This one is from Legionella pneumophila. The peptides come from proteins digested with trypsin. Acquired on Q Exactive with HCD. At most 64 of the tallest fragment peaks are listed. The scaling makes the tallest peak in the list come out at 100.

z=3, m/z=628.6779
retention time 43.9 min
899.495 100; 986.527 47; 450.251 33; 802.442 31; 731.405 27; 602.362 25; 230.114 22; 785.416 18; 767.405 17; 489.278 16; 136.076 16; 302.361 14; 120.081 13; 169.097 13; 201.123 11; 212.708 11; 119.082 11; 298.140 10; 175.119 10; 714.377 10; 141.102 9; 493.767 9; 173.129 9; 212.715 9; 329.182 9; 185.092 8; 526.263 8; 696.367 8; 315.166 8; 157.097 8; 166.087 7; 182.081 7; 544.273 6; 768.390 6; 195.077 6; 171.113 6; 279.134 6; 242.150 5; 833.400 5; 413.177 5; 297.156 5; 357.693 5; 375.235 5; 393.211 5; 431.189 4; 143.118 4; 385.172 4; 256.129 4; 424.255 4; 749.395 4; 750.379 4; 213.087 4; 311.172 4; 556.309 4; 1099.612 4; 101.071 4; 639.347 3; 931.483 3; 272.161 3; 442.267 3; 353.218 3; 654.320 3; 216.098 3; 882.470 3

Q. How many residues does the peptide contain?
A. Residue count: 18.

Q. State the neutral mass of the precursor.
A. (m/z − 1.00728) × 3 = 1883.012 Da.

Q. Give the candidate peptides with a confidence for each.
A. {"TQNSILGAISPAELNSIR": "99%"}

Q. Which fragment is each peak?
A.
175.12,y1
375.24,y3
489.28,y4
602.36,y5
731.41,y6
802.44,y7
899.50,y8
450.25,y8^2
986.53,y9
493.77,y9^2
1099.61,y10
230.11,b2
431.19,b4
544.27,b5
714.38,b7
785.42,b8
357.69,y6-NH3^2
393.21,y7-NH3^2
882.47,y8-NH3
213.09,b2-NH3
413.18,b4-H2O
526.26,b5-H2O
639.35,b6-H2O
696.37,b7-H2O
767.41,b8-H2O
768.39,b8-NH3
141.10,internal PA-CO
143.12,internal LG-CO
157.10,internal SP-CO
169.10,internal PA
171.11,internal LG
173.13,internal SI-CO
185.09,internal SP
201.12,internal SI
242.15,internal LGA
256.13,internal SPA
272.16,internal AIS
297.16,internal NSI-H2O
298.14,internal PAE
315.17,internal NSI
329.18,internal GAIS
385.17,internal SPAE
101.07,Q immonium

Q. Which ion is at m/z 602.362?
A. m/z 602.362 represents y5, namely the last 5 residues (LNSIR), charge 1+.

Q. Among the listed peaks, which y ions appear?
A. y1, y3, y4, y5, y6, y7, y8, y9 and y10.

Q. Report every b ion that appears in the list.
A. b2, b4, b5, b7 and b8.

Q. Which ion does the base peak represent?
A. m/z 899.495: y8, the last 8 residues (PAELNSIR), charge 1+.